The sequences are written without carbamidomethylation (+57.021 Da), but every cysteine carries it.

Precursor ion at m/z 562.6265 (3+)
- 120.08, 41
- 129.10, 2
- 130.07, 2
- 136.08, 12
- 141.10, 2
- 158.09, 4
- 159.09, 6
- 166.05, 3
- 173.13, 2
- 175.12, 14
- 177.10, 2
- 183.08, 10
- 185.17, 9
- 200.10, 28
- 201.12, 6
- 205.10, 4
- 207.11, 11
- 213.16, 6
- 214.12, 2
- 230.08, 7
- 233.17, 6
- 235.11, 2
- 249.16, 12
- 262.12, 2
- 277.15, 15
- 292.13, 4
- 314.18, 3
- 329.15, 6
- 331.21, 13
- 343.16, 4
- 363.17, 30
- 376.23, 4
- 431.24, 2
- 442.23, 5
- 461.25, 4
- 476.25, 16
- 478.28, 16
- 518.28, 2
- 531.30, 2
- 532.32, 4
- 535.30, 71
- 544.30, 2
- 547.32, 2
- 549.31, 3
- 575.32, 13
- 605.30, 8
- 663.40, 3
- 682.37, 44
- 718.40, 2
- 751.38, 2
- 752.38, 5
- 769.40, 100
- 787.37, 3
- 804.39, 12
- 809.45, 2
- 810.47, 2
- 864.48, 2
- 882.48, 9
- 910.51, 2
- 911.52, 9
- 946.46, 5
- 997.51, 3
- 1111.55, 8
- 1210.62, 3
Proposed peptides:
1) AQYLVNDLSFGFGVR: 99%
Modified residues: none
Formula: C78H116N20O22
Calculated mass: 1684.8573 Da
Precursor mass error: +0.2 ppm
Explained intensity: 90%
Protein: L-type lectin-like domain-containing protein (SMACR_02261, A0A8S8ZJP9)
Order taken from the database: A1-Q2, G13-V14
Annotated peaks: [(120.08, "immonium F"), (136.08, "immonium Y"), (158.09, "y1-NH3"), (173.13, "internal-LS-CO"), (175.12, "y1"), (177.10, "internal-FG-CO"), (183.08, "b2-NH3"), (185.17, "internal-LV-CO"), (200.10, "b2"), (201.12, "internal-LS"), (205.10, "internal-FG"), (207.11, "internal-SF-CO"), (213.16, "internal-LV"), (214.12, "internal-VN"), (230.08, "internal-ND"), (235.11, "internal-SF"), (249.16, "internal-YL-CO"), (262.12, "internal-GFG"), (277.15, "internal-YL"), (292.13, "internal-QY"), (314.18, "y3-NH3"), (329.15, "internal-VND"), (331.21, "y3"), (343.16, "internal-NDL"), (363.17, "b3"), (376.23, "internal-YLV"), (442.23, "internal-LVND"), (461.25, "y4-NH3"), (476.25, "b4"), (478.28, "y4"), (518.28, "y5-NH3"), (535.30, "y5"), (547.32, "a5"), (575.32, "b5"), (682.37, "y6"), (751.38, "y7-H2O"), (752.38, "y7-NH3"), (769.40, "y7"), (787.37, "b7-NH3"), (804.39, "b7"), (864.48, "y8-H2O"), (882.48, "y8"), (997.51, "y9"), (1111.55, "y10"), (1210.62, "y11")]

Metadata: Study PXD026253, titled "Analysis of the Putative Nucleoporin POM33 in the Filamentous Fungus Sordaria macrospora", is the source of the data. This sample is of Sordaria macrospora origin. The study asks which proteins interact with the putative nucleoporin POM33 in Sordaria macrospora, and whether it anchors the STRIPAK complex. TagRFP-T pulldowns from a POM33-TagRFP-T complemented deletion strain were compared with a free TagRFP-T control strain, with three biological replicates in two independent experiments, followed by label-free quantification. The sample: material: mycelium; medium: biomalt maize medium (BMM), liquid; time: 3 days growth; extract: anti-TagRFP-T pulldown, in-gel tryptic digest. Proteins were proteolysed with trypsin. Measured on Q Exactive HF. Processing: isotope clusters collapsed and converted to charge 1; other peaks left as measured.